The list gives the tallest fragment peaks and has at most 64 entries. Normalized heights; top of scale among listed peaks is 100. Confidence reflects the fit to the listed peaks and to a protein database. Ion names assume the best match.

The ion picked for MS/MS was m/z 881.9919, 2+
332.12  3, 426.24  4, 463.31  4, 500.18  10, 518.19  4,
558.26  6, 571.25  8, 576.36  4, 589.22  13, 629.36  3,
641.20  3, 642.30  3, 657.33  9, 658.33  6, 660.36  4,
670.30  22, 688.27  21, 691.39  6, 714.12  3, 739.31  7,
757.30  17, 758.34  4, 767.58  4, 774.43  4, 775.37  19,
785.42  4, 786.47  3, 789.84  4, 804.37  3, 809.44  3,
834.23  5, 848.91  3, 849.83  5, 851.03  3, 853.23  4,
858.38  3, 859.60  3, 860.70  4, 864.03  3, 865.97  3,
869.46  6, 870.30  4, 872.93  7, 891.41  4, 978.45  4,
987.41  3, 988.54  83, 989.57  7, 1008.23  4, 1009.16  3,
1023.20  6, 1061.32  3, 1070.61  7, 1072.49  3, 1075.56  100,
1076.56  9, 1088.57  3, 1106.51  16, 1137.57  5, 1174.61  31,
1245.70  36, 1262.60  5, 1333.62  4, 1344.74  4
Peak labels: 463.31 = y2 | 576.36 = y3 | 691.39 = y4 | 804.37 = y5 | 891.41 = y6 | 988.54 = y7 | 1075.56 = y8 | 1174.61 = y9 | 1245.70 = y10 | 1344.74 = y11 | 332.12 = b3 | 518.19 = b5 | 589.22 = b6 | 688.27 = b7 | 775.37 = b8 | 1072.49 = b11 | 558.26 = y3-H2O | 500.18 = b5-H2O | 571.25 = b6-H2O | 670.30 = b7-H2O | 757.30 = b8-H2O | 660.36 = a7 | 872.93 = p-H2O²⁺ | 758.34 = b8-H2O+i | 989.57 = y7+i | 1076.56 = y8+i
Candidate: SPFSVAVSPSLDLSK(tmt)
Confidence in the match: 99%
Modifications: a TMT 6/10/11-plex tag on K15; Molecular formula: C77[13C]4H132N17[15N]O25; Precursor mass error: -1.3 ppm; Matched intensity: 71%; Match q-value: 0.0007; Residues the ladder does not order: S1-F3, S14-K15

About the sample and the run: Organism: Homo sapiens. The digest was prepared with trypsin. Acquired on Orbitrap Fusion with CID. Expect fragment mass errors of up to 0.5 m/z.